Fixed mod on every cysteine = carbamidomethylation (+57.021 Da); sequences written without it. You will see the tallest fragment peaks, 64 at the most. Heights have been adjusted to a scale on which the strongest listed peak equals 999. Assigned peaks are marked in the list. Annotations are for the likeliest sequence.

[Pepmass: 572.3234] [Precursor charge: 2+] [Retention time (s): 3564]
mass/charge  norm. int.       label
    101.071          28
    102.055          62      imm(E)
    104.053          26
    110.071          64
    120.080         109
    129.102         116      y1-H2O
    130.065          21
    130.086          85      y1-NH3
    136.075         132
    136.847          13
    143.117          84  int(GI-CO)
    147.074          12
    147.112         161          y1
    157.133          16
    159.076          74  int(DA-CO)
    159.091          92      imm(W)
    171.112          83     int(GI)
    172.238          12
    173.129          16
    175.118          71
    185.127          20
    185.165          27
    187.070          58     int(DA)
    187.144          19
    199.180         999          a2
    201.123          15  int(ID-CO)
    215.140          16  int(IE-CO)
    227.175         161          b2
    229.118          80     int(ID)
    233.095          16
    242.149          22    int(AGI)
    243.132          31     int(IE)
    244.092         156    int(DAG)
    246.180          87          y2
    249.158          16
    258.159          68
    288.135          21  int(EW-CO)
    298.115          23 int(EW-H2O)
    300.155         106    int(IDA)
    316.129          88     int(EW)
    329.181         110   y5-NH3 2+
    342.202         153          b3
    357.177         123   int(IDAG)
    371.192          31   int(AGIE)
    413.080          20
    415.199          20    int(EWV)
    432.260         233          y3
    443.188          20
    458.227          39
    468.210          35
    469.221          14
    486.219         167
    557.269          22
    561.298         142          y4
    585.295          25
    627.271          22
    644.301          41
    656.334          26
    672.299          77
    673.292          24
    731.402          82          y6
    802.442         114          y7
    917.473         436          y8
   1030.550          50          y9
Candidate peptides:
1. LIDAGIEWVK, 99%
Mods: none; Molecular formula: C54H86N12O15; Precursor error: -1.1 ppm; Explained intensity: 77%; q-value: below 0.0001; Stretches of unproven order: G5-I6

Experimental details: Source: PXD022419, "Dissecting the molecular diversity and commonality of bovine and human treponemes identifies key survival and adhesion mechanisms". Sample details: material: cell pellet. Digestion was done with trypsin. The peptides were measured on Q Exactive.